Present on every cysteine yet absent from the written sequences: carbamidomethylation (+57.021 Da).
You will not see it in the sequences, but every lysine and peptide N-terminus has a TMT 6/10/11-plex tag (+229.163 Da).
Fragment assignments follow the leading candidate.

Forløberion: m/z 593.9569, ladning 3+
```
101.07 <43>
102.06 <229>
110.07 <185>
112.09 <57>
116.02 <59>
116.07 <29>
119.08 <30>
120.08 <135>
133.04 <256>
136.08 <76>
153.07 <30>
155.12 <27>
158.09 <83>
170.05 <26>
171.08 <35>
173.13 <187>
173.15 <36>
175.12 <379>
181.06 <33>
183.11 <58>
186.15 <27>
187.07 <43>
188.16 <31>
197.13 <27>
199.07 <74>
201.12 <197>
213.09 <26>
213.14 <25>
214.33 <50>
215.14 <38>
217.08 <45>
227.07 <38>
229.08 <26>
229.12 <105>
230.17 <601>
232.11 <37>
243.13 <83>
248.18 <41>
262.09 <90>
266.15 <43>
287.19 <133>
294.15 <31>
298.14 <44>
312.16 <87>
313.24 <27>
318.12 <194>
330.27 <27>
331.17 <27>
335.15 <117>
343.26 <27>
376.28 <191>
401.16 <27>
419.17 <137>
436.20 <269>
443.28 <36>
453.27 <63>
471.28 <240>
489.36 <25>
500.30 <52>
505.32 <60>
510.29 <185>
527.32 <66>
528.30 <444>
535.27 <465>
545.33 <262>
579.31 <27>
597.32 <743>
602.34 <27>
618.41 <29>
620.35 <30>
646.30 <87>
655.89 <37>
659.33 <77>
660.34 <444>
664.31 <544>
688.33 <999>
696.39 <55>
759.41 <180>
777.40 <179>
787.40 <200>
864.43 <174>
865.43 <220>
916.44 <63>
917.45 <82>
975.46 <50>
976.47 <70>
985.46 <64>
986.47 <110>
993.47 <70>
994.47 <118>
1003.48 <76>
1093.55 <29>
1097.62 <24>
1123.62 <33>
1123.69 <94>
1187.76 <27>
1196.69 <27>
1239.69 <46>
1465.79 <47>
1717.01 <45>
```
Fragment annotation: 688.33 (b5), 230.17 (intact tag), 664.31 (y5), 535.27 (y4), 528.30 (b4), 660.34 (a5), 175.12 (y1), 436.20 (y3), 133.04 (imm C(cam)), 471.28 (b3), 102.06 (imm E), 787.40 (b6), 201.12 (SL internal), 318.12 (y2-NH3), 173.13 (SL-CO internal), 510.29 (b4-H2O), 759.41 (a6), 777.40 (y6), 864.43 (y7), 419.17 (y3-NH3), 287.19 (b1), 335.15 (y2), 229.12 (VE internal), 262.09 (TC internal), 646.30 (y5-H2O), 243.13 (LE internal), 158.09 (y1-NH3), 1003.48 (b8), 199.07 (ES-H2O internal), 993.47 (y8), 985.46 (b8-H2O), 916.44 (b7), 453.27 (b3-H2O), 183.11 (SL-H2O internal), 112.09 (imm R-NH3), 500.30 (a4), 975.46 (y8-H2O), 217.08 (ES internal), 215.14 (LE-CO internal), 443.28 (a3)
Suggested sequence: GPSGCVESLEVTCR
Reliability: confident
Modifications: only the fixed ones | Chemical formula: C69[13C]4H123N20[15N]O26S2 | Monoisotopic mass: 1778.8494 Da | Precursor error: -0.3 ppm | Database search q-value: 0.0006 | Organism: Homo sapiens | Neutral mass: 1778.849 Da | Order taken from the database: P2-S3

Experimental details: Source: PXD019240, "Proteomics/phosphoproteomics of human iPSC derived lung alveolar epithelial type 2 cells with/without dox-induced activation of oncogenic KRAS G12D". Sample source (organism): Homo sapiens. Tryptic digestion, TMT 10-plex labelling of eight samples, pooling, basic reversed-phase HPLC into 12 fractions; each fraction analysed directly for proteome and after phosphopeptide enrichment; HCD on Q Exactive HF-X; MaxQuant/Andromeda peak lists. The sample: strain: iPSC line with NKX2-1 GFP and SFTPC tdTomato reporters; material: iPSC-derived alveolar epithelial type 2 cells; genotype: doxycycline-inducible KRAS G12D in AAVS1; extract: whole proteome; tmt mix: doxycycline vs vehicle. The enzyme used for digestion was trypsin. Measured on Q Exactive HF-X. Multiply charged fragments may be listed at their singly charged m/z, since the data were charge-deconvoluted.